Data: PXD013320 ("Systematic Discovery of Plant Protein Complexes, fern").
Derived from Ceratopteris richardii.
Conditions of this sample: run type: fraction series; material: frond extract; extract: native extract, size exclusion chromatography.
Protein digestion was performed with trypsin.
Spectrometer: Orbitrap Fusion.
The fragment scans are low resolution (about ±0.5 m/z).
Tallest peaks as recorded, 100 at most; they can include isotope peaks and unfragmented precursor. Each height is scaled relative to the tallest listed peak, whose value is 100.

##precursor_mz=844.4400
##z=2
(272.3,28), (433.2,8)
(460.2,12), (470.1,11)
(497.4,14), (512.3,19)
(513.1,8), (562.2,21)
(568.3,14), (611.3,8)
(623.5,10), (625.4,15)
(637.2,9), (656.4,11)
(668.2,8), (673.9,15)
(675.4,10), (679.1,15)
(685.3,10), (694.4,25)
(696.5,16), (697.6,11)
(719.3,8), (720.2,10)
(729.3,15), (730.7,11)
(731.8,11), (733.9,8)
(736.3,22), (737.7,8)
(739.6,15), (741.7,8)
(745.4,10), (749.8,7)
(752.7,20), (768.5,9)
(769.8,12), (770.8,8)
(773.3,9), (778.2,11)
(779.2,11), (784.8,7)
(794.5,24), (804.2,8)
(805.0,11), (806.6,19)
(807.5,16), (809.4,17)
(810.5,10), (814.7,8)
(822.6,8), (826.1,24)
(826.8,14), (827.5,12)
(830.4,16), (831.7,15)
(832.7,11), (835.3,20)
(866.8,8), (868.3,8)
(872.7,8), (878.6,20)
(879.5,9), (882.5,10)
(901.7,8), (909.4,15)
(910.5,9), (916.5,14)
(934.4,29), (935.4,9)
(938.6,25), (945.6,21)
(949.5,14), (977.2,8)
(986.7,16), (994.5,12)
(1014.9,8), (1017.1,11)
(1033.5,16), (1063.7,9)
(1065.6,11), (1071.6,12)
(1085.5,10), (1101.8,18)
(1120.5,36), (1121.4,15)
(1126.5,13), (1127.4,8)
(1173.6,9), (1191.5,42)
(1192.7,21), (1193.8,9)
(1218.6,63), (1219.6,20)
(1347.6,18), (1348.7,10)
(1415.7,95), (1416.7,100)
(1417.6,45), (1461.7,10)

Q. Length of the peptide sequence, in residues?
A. It contains 16 residues.

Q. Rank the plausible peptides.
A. AGVLGVASVQMIEEER
Confidence: 0.99

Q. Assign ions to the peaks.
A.
- y3, 433.2
- y4, 562.2
- y5, 675.4
- y7, 934.4
- y8, 1033.5
- y9, 1120.5
- y10, 1191.5
- y12, 1347.6
- b6, 497.4
- b7, 568.3
- b10, 882.5
- y10-18, 1173.6
- b9-18, 736.3
- y7 iso1, 935.4
- y9 iso1, 1121.4
- y10 iso1, 1192.7
- y12 iso1, 1348.7

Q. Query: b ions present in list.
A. b6, b7 and b10.

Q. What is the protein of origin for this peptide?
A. L-lactate dehydrogenase (KP509_18G010800, A0A8T2SR58), residues 361 to 376.